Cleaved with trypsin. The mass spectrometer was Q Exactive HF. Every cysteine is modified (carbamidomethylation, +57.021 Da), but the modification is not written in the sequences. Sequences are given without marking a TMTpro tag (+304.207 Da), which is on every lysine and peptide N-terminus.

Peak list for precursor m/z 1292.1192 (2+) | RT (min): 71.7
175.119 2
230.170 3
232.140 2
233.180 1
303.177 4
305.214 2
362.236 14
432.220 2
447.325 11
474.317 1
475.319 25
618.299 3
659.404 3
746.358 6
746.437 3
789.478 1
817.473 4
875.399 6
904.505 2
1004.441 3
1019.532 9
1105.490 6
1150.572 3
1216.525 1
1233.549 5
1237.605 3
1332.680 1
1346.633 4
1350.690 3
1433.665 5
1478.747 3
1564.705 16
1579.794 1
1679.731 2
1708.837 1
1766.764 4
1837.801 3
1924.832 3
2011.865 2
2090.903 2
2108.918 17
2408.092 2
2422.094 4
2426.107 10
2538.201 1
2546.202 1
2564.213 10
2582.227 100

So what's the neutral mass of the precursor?
The expression (m/z − 1.00728) × 2 evaluates to 2582.224 Da.

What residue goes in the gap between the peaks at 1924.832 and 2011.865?
With a residue mass of 87.032, serine (S) matches the gap of 87.033.

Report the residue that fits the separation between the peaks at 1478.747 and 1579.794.
Gap 101.047: threonine (T), residue mass 101.048.

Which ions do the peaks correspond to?
175.119: y1, 232.140: y2, 303.177: y3, 305.214: cleaved tag, 362.236: b1, 432.220: y4, 447.325: a2, 475.319: b2, 618.299: y5, 659.404: b4, 746.358: y6, 746.437: b5, 789.478: a6, 817.473: b6, 875.399: y7, 904.505: b7, 1004.441: y8, 1019.532: b8, 1105.490: y9, 1150.572: b9, 1216.525: y10-NH3, 1233.549: y10, 1237.605: b10, 1332.680: b11-H2O, 1346.633: y11, 1350.690: b11, 1433.665: y12, 1478.747: b12, 1564.705: y13, 1579.794: b13, 1679.731: y14, 1708.837: b14, 1766.764: y15, 1837.801: y16, 1924.832: y17, 2011.865: y18, 2090.903: y19-H2O, 2108.918: y19

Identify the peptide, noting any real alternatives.
GLPSSASDMSLQTEEQWEAGR - 0.99

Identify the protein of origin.
Protein bassoon (Bsn, O88778), residues 2524 to 2544.

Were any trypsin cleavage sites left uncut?
It has none.

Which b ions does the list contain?
b1, b2, b4, b5, b6, b7, b8, b9, b10, b11, b12, b13 and b14.

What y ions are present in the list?
y1, y2, y3, y4, y5, y6, y7, y8, y9, y10, y11, y12, y13, y14, y15, y16, y17, y18 and y19.